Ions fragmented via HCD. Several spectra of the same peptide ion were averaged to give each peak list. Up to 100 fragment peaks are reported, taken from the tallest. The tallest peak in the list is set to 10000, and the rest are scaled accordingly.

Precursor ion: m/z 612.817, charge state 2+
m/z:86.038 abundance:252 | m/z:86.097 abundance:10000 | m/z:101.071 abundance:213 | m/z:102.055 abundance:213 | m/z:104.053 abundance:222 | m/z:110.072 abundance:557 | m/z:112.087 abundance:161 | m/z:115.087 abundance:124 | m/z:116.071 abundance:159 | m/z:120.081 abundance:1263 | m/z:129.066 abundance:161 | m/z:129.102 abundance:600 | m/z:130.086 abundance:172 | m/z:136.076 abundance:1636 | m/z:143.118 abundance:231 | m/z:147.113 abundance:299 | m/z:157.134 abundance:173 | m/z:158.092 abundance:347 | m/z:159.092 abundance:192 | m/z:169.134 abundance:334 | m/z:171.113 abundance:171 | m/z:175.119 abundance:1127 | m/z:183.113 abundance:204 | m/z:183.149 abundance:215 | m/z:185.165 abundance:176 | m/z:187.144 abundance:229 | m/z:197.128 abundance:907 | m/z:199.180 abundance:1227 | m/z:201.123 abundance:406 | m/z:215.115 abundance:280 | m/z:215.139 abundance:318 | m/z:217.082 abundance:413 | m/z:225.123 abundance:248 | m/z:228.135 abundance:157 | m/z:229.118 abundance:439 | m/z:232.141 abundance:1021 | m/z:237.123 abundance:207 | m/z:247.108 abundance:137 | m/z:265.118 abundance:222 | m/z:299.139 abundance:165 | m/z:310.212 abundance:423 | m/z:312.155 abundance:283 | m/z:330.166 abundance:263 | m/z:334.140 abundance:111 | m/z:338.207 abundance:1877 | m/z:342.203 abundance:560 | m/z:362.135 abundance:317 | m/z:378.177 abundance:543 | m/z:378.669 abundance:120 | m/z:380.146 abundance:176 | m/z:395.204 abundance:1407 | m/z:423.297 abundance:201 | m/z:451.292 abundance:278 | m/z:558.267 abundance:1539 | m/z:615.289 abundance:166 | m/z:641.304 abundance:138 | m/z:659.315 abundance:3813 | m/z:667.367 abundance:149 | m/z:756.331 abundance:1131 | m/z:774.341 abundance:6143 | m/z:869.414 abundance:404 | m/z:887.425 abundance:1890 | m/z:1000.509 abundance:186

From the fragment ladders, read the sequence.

A neutral mass of 1223.619 Da follows from the precursor at m/z 612.817 with charge 2+.

Reading from the C-terminal end, the y series starts at water plus a proton (19.018):
y1 175.119: +156.101 = R
y2 232.141: +57.022 = G
y3 395.204: +163.063 = Y
y4 558.267: +163.063 = Y
y5 659.315: +101.048 = T
y6 774.341: +115.026 = D
y7 887.425: +113.084 = L/I
y8 1000.509: +113.084 = L/I
Last y -> MH+ (whole peptide): 224.12 = an unresolved gap

Beginning at a proton (1.007), read the b ions from the N-terminus:
b ion 225.123: +224.116 = an unresolved gap
b ion 338.207: +113.084 = L/I
b ion 451.292: +113.085 = L/I
b ion 667.367: +216.075 = a gap (could be C + L/I, or D + T, or E + S, in either order)

Putting the steps together: [224.116]LLDTYYGR. This is not a full sequence. Leu and Ile weigh the same, so both are written L.

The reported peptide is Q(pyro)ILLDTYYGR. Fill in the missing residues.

Gap 224.116 -> Q(pyro)I (224.116)
Its calculated mass is 1223.619 Da, and the precursor gives 1223.619.

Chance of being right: 0.99
Peaks accounted for: immonium L/I 86.097, immonium R-NH3 112.087, immonium Y 136.076, y1-NH3 158.092, y1 175.119, a2 197.128, LD-CO internal 201.123, y2-NH3 215.115, DT internal 217.082, b2 225.123, LD internal 229.118, y2 232.141, TY-CO internal 237.123, TY-H2O internal 247.108, TY internal 265.118, a3 310.212, LDT-H2O internal 312.155, LDT internal 330.166, b3 338.207, LLD internal 342.203, DTY-H2O internal 362.135, y3-NH3 378.177, y6-H2O++ 378.669, DTY internal 380.146, y3 395.204, a4 423.297, b4 451.292, y4 558.267, y5-H2O 641.304, y5 659.315, b6 667.367, y6-H2O 756.331, y6 774.341, y7-H2O 869.414, y7 887.425, y8 1000.509